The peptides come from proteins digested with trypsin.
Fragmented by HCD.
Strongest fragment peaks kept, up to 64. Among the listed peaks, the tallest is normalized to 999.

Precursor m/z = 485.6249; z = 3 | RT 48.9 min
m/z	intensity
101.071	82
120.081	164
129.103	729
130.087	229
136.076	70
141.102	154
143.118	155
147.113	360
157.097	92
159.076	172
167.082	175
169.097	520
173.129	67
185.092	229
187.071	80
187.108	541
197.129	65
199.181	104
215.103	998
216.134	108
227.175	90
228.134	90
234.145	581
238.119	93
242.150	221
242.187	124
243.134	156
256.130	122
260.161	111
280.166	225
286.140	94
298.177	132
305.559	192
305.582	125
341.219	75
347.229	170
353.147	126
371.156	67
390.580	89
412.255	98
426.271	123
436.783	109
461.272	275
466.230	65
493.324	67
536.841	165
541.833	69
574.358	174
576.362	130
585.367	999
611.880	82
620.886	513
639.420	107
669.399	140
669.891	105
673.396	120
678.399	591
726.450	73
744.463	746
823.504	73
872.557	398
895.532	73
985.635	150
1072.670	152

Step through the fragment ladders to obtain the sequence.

Neutral mass 1453.853 Da (precursor m/z 485.6249, 3+).

y ladder, starting at 19.018 for water plus a proton, read from the C-terminus:
y1 147.113: +128.095 = K
y2 234.145: +87.032 = S
y3 347.229: +113.084 = L/I
y4 461.272: +114.043 = N
y5 574.358: +113.086 = L/I
y7 744.463: +170.105 = possibly A + V, or G + L/I
y8 872.557: +128.094 = K
y9 985.635: +113.078 = L/I
y10 1072.670: +87.035 = S
The whole peptide (MH+) lies 382.19 above the last y ion, matching a gap, left open

b ladder from the N-terminus, baseline proton = 1.007:
b2 215.103: +214.096 = possibly D + V
b3 286.140: +71.037 = A

b 286.140 plus y 1072.670 differs from the neutral mass plus two protons by 97.06 = P

What the steps support is <gap 214.096>APSLK<gap 170.105>LNLSK; they leave the rest open. I and L are not distinguished.

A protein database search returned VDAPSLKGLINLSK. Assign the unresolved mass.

VD accounts for the 214.096 gap (calc. 214.095).
GL accounts for the 170.105 gap (calc. 170.106).
Peptide mass: 1453.850 Da (calculated).

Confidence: 0.99
Fragment ions: y1 = 147.113 | y2 = 234.145 | y3 = 347.229 | y4 = 461.272 | y5 = 574.358 | y7 = 744.463 | y8 = 872.557 | y8++ = 436.783 | y9 = 985.635 | y9++ = 493.324 | y10 = 1072.670 | y10++ = 536.841 | y11++ = 585.367 | y11+++ = 390.580 | y12++ = 620.886 | y13++ = 678.399 | b2 = 215.103 | b3 = 286.140 | y1-H2O = 129.103 | y1-NH3 = 130.087 | y2-H2O = 216.134 | y7-H2O = 726.450 | y11-H2O++ = 576.362 | y12-H2O++ = 611.880 | y13-H2O++ = 669.399 | y13-NH3++ = 669.891 | a2 = 187.108 | AP-CO internal = 141.102 | PS-CO internal = 157.097 | DA-CO internal = 159.076 | PS-H2O internal = 167.082 | AP internal = 169.097 | PS internal = 185.092 | DA internal = 187.071 | LI-CO internal = 199.181 | LI internal = 227.175 | IN internal = 228.134 | APS-H2O internal = 238.119 | LK internal = 242.187 | APS internal = 256.130 | PSL-H2O internal = 280.166 | PSL internal = 298.177 | LIN internal = 341.219 | DAPS internal = 371.156 | PSLK internal = 426.271